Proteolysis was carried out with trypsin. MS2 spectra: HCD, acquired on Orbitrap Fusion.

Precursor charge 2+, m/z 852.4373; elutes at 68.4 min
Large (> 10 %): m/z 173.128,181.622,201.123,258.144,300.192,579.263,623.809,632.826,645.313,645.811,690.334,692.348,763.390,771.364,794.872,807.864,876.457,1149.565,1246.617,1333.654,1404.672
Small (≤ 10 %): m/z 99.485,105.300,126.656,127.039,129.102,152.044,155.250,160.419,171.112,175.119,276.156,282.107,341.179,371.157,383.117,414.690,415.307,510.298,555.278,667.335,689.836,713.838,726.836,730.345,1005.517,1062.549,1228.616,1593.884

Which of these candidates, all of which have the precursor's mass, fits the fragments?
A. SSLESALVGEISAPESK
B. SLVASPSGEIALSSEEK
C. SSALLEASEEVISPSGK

Option B, SLVASPSGEIALSSEEK. Matched b and y fragment ions: 0 for A, 15 for B and 0 for C.

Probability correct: 0.99
Interpreted peaks: [(129.102, "y1-18"), (171.112, "VA internal"), (173.128, "a2"), (201.123, "b2"), (258.144, "y2-18"), (276.156, "y2"), (300.192, "b3"), (371.157, "PSGE internal"), (555.278, "PSGEIA internal"), (579.263, "y5"), (623.809, "y12^2+"), (667.335, "y13^2+"), (692.348, "y6"), (763.390, "y7"), (876.457, "y8"), (1005.517, "y9"), (1062.549, "y10"), (1149.565, "y11"), (1228.616, "y12-18"), (1246.617, "y12"), (1333.654, "y13"), (1404.672, "y14")]